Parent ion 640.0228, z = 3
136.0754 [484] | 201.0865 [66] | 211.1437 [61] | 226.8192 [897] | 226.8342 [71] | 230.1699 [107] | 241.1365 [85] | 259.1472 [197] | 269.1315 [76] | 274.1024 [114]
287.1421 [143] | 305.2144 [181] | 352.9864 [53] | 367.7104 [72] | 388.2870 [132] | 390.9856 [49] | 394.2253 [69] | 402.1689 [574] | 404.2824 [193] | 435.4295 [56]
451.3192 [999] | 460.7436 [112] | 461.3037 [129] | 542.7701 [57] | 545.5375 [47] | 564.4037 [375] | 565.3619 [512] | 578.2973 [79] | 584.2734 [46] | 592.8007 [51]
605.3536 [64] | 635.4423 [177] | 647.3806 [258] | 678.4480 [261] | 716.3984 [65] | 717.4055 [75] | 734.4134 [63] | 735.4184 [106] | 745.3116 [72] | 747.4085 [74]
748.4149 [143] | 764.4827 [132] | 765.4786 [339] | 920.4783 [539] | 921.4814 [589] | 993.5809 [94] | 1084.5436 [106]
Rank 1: [TMTpro]-VGWSADYAEALK[TMTpro]
Estimated confidence: 99%
Modifications: a TMTpro tag on the N-terminus and a TMTpro tag on K12 | Precursor mass error: -1.4 ppm | Matched intensity: 47% | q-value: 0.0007 | Order not fixed by the main ion series: A5-D6, Y7-A8
Annotated peaks: 451.3192 (y1) | 921.4814 (b6 isotope) | 920.4783 (b6) | 136.0754 (Y immonium) | 564.4037 (y2) | 647.3806 (b3) | 404.2824 (b1) | 305.2144 (cleaved tag) | 635.4423 (y3) | 764.4827 (y4) | 461.3037 (b2) | 274.1024 (SAD internal) | 716.3984 (b4-H2O) | 734.4134 (b4)

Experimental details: Proteins were digested with trypsin. Acquired on Orbitrap Fusion Lumos.